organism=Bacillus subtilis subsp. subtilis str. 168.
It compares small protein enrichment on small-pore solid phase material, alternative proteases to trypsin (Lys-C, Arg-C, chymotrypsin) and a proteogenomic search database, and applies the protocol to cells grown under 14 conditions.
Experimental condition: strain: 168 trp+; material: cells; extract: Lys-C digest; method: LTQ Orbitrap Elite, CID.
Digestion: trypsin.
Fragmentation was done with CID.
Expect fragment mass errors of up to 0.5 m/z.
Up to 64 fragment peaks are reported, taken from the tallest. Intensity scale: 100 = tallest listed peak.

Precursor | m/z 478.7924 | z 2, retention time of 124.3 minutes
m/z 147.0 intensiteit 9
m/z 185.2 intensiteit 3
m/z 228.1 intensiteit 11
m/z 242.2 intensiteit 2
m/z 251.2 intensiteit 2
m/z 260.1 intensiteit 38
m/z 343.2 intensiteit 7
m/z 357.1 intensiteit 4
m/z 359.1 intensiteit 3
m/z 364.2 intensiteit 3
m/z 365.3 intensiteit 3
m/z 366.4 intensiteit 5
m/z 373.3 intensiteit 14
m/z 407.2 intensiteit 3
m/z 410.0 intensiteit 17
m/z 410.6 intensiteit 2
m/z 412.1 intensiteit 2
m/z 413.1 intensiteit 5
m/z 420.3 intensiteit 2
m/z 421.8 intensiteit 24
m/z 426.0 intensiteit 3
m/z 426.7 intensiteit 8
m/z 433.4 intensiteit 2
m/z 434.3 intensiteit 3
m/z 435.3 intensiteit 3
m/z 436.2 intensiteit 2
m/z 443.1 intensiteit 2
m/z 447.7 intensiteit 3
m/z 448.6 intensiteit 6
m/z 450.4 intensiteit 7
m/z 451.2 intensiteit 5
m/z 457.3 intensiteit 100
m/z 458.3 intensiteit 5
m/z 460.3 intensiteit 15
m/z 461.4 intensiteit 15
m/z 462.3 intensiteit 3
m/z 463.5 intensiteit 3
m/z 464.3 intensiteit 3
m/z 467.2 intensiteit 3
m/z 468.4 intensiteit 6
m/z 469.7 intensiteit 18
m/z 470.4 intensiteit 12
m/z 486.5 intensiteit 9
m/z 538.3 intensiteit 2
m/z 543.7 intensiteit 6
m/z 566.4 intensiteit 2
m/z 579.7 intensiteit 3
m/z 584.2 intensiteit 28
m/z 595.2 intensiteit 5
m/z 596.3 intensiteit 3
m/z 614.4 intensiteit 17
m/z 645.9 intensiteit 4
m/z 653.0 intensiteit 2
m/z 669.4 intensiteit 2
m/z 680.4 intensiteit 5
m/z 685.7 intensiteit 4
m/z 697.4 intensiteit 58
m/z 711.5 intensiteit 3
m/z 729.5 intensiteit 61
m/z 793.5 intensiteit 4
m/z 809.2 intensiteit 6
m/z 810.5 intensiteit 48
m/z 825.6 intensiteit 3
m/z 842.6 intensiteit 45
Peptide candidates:
1. [+43.0058]-ALDQLILK	90%
Modifications: carbamylation on the N-terminus; Molecular formula: C43H77N11O13; Error: +0.0 ppm; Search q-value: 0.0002; Residues whose order the peaks leave open: none
Annotation: 147.0 -> y1, 260.1 -> y2, 373.3 -> y3, 486.5 -> y4, 614.4 -> y5, 729.5 -> y6, 842.6 -> y7, 421.8 -> y7²⁺, 228.1 -> b2, 343.2 -> b3, 584.2 -> b5, 697.4 -> b6, 810.5 -> b7, 242.2 -> y2-H2O, 468.4 -> y4-H2O, 711.5 -> y6-H2O, 566.4 -> b5-H2O, 680.4 -> b6-NH3, 793.5 -> b7-NH3, 669.4 -> a6, 469.7 -> precursor-H2O²⁺